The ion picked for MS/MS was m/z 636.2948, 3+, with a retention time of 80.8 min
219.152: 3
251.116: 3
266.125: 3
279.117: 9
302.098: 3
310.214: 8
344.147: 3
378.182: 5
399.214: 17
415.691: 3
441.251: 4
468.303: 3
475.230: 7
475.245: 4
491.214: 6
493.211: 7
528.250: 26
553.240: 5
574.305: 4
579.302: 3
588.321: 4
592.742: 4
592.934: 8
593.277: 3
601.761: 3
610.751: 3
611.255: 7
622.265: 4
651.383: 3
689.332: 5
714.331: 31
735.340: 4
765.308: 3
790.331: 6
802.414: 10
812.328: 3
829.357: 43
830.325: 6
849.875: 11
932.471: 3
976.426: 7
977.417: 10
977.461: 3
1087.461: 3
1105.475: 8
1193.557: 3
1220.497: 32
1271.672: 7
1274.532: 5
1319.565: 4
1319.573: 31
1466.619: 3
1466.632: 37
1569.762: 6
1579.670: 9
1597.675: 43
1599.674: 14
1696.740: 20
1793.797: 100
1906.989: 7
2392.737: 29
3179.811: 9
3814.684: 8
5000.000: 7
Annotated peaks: 279.117 [int(MF)], 310.214 [b3], 344.147 [int(VDE)], 378.182 [int(VMF)], 399.214 [y3], 441.251 [b4], 491.214 [int(FVDE)], 493.211 [int(MFVD)], 528.250 [y4], 553.240 [y8²⁺], 574.305 [int(PVMFV)], 588.321 [b5], 610.751 [y9²⁺], 689.332 [int(PVMFVD)], 714.331 [y5], 790.331 [y12-H2O²⁺], 802.414 [b7], 812.328 [y6-NH3], 829.357 [y6], 976.426 [y7], 1087.461 [y8-H2O], 1105.475 [y8], 1193.557 [b10], 1220.497 [y9], 1319.565 [y10], 1466.632 [y11], 1579.670 [y12-H2O], 1597.675 [y12], 1696.740 [y13], 1793.797 [y14]
Suggested sequence: LPVMFVDEFDWEHSR
Estimated confidence: 0.99
Molecular formula: C88H123N21O25S
Calculated mass: 1905.8720 Da
Share of listed intensity explained: 67%
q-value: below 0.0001

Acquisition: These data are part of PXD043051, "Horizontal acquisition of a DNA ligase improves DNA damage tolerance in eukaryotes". The biological source of the sample is Adineta vaga. Sample details: material: whole animal soluble protein extract. The protease here was trypsin. Measured on timsTOF Pro.